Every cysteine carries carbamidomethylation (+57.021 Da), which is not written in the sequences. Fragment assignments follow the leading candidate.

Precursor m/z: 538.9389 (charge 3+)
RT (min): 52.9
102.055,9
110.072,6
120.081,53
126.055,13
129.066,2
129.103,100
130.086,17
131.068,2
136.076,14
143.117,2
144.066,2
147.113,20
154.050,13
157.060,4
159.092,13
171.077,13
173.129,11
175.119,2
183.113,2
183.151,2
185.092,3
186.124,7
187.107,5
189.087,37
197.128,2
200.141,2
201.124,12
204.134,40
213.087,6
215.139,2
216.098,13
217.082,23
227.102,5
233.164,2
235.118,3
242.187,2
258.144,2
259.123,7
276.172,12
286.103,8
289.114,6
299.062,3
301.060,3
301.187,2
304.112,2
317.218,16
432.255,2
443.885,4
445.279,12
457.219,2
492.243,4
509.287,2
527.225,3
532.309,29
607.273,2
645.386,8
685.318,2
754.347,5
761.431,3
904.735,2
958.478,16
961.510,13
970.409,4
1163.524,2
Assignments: y_1 147.11; y_2 204.13; y_3 317.22; y_5 445.28; y_6 532.31; y_7 645.39; b_2 217.08; b_4 492.24; b_8 970.41; y_1-H2O 129.10; y_1-NH3 130.09; y_2-H2O 186.12; y_2-NH3 187.11; y_6-NH3^2 258.14; a_2 189.09; internal GA 129.07; internal LS-CO 173.13; internal LS-H2O 183.11; internal LS 201.12; internal SGA 216.10; internal FK 276.17; Imm-E 102.06; Imm-F 120.08
Putative IDs:
1. SEFKTDFDLSGAIGK - 99%
Formula: C72H111N17O25 | Theoretical neutral mass: 1613.7937 Da | Precursor error: +0.7 ppm | Bonds covered: 8 of 14 | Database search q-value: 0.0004 | From protein: Glycine--tRNA ligase (glyQS, A0A0B7GZ58) | Location: 380-394

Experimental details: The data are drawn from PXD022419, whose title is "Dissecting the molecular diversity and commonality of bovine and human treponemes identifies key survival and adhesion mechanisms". Recorded for this sample: material: cell pellet. Digestion was done with trypsin. Instrument used: Q Exactive.